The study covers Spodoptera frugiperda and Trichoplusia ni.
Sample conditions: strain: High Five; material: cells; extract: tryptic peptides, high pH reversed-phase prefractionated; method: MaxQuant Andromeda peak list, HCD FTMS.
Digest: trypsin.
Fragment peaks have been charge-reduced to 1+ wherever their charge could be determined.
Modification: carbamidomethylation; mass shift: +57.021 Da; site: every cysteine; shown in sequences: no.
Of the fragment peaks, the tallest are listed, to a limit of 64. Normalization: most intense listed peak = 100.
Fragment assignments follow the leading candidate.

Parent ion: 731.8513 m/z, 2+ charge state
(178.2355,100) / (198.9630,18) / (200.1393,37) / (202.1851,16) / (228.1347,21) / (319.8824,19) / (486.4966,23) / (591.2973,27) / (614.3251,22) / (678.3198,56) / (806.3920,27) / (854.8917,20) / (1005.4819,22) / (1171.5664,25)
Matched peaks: 591.2973 is y5; 678.3198 is y6; 806.3920 is y7; 1005.4819 is y9; 228.1347 is b2; 614.3251 is y6-CH4SO; 200.1393 is a2
Proposed sequence: NLTEAQQSPTM[Oxidation]AR, probability 90%
Monoisotopic mass: 1461.6882 Da | Precursor mass error: -0.1 ppm | Explained intensity: 49% | Bonds covered: 5 of 12 | Taxon: Trichoplusia ni